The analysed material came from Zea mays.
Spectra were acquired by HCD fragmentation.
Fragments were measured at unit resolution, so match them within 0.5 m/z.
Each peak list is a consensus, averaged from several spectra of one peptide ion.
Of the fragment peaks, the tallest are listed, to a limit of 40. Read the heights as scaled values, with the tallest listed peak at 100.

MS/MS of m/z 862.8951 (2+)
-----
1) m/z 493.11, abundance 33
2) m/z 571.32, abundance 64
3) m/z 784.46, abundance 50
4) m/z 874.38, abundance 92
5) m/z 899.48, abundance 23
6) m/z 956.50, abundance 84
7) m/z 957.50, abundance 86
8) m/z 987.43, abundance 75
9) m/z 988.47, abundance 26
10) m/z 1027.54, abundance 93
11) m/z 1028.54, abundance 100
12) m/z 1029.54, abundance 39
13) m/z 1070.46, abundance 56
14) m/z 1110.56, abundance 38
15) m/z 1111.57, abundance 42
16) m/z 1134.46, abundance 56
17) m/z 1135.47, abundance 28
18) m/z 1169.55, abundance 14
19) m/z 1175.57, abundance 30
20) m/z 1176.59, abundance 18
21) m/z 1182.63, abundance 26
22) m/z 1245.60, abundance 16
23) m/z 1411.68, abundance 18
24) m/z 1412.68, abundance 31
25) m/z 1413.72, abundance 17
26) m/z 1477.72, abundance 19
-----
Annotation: y5 (571.32), y9 (957.50), y10 (1028.54), y11 (1175.57), y10 13C (1029.54), y11 13C (1176.59)
Top candidate: TM(+15.99)DDAM(+15.99)AGDN(+0.98)VGLLLR
Probability: 0.90
Modifications: oxidation on M2, oxidation on M6 and deamidation on N10
Molecular formula: C69H117N19O28S2
Calculated mass: 1723.7757 Da
Share of listed intensity explained: 29%
Backbone bonds with an ion: 4 of 15
Order taken from the database: T1-A5, G8-V11, G12-R16